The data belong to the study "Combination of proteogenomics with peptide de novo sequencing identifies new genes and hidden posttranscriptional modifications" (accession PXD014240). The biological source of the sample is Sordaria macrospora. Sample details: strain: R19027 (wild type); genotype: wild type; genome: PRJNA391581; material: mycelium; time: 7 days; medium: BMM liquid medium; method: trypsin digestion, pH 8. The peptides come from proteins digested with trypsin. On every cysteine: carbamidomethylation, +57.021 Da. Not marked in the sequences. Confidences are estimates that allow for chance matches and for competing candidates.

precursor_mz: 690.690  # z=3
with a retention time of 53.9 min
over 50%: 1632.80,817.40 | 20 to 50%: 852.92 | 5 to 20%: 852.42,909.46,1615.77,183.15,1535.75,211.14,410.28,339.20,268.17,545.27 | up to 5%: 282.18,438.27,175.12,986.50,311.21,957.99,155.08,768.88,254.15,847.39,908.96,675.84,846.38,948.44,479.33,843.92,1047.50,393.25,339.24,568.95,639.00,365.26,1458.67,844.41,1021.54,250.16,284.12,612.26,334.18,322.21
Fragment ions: 175.12 y1, 1021.54 y8, 1535.75 y13, 1632.80 y14, 852.42 y15++, 908.96 y16++, 254.15 b3, 438.27 b5, 1615.77 y14-NH3, 410.28 a5, 155.08 int GP, 183.15 int PL-CO, 211.14 int PL, 268.17 int GPL, 282.18 int PLA, 284.12 int PGE, 339.20 int GPLA, 612.26 int PGEQAE
Proposed sequence: VGPLAPGEQAEAEFELTRR
Conf.: probable
Modified residues: none; Formula: C90H144N26O30; Calculated monoisotopic mass: 2069.0542 Da; Species: Sordaria macrospora; Residues whose order the peaks leave open: V1-P3, G7-E11, A12-R18